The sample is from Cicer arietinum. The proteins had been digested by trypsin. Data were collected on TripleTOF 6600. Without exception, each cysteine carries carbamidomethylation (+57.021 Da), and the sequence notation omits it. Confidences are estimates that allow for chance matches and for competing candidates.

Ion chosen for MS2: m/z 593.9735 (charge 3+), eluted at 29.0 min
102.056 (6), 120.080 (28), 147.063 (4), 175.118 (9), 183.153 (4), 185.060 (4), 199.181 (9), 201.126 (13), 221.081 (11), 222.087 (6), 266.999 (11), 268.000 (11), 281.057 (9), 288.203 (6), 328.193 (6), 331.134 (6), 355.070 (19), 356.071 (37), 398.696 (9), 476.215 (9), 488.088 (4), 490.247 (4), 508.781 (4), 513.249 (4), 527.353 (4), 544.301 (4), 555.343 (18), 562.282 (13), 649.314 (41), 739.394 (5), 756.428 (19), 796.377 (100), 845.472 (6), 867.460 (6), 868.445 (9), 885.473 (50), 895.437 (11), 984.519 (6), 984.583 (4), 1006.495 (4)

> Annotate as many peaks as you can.
102.056 [imm(E)] | 120.080 [imm(F)] | 175.118 [y1] | 288.203 [y2] | 398.696 [y6²⁺] | 527.353 [a5] | 555.343 [b5] | 562.282 [y4] | 649.314 [y5] | 739.394 [b7-NH3] | 756.428 [b7] | 796.377 [y6] | 867.460 [b8-H2O] | 868.445 [b8-NH3] | 885.473 [b8] | 895.437 [y7] | 984.519 [b9] | 1006.495 [y8-H2O]

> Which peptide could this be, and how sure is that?
KLDVVSNEVFSNCLR - almost certain

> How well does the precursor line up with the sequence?
Compared with the calculated m/z (593.9734), the error amounts to +0.1 ppm.

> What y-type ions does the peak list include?
y1, y2, y4, y5, y6 and y7.